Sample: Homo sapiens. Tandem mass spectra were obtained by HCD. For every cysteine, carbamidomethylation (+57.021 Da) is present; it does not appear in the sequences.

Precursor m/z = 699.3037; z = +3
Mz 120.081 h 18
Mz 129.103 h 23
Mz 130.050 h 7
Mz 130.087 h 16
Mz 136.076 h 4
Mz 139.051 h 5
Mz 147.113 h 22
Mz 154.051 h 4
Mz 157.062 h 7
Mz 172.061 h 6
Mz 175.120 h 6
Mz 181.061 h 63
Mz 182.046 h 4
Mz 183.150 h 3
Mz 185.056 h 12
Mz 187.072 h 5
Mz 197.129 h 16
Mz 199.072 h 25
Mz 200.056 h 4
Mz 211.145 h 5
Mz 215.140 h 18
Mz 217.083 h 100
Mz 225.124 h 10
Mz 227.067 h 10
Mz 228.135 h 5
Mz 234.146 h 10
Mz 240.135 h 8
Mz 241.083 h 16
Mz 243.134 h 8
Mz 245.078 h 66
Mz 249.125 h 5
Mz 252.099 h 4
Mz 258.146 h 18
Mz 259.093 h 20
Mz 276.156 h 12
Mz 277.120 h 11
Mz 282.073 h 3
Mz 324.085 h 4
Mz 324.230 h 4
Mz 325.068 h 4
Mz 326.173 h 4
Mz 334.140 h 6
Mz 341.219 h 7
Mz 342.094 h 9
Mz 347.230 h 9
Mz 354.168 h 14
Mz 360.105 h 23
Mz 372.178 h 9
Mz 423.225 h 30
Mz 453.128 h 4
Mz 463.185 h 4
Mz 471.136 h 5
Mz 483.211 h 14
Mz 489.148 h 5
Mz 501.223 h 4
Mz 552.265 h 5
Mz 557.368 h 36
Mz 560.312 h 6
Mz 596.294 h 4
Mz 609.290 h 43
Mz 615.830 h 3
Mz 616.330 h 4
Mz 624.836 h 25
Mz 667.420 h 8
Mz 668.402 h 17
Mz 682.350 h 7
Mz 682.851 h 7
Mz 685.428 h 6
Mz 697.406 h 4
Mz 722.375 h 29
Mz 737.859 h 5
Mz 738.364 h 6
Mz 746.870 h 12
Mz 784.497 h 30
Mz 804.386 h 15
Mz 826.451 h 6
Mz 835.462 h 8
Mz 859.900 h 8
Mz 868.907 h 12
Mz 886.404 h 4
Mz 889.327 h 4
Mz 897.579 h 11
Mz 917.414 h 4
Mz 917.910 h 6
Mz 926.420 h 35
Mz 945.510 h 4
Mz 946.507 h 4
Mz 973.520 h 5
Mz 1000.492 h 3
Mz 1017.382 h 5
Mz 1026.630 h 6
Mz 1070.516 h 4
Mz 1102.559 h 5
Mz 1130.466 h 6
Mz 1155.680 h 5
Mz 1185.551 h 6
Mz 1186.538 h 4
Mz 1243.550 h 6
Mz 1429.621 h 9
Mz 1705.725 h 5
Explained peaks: y1 +K at 147.113 | y2 +E at 276.156 | y3 +F at 423.225 | y4 +E at 552.265 | y5 +G at 609.290 | y6 +L at 722.375 | y7 +L at 835.462 | y9++ +RQ at 560.312 | y10++ +E at 624.836 | y11++ +D at 682.350 | y12++ +E at 746.870 | y13++ +D at 804.386 | y14++ +E at 868.907 | y15++ +D at 926.420 | b2 +DE at 245.078 | b3 +D at 360.105 | b4 +E at 489.148 | y1-H2O at 129.103 | y1-NH3 at 130.087 | y2-H2O at 258.146 | y8-H2O at 945.510 | y10-H2O++ at 615.830 | y12-H2O++ at 737.859 | y12-NH3++ at 738.364 | y14-H2O++ at 859.900 | y15-H2O++ at 917.414 | y15-NH3++ at 917.910 | b2-H2O at 227.067 | b3-H2O at 342.094 | b4-H2O at 471.136 | a2 at 217.083 | int(GE) at 187.072 | int(EF-CO) at 249.125 | int(EF) at 277.120 | int(GEF) at 334.140 | int(GEFE) at 463.185 | immonium F at 120.081 | y10-H2O++ M+1 at 616.330 | y11++ M+1 at 682.851 | y8-H2O M+1 at 946.507
Peptide: DEDEDEDERQLLGEFEK
Confidence: high, 99%
Could also be: none in contention
Modifications: none | Elemental formula: C86H130N22O39 | Calculated monoisotopic mass: 2094.8866 Da | Share of listed intensity explained: 53% | Bond coverage: 14 of 16 | Protein: Protein OS-9 (OS9, Q13438) | Neutral mass: 2094.889 Da | Order not fixed by the main ion series: D1-E2, R9-Q10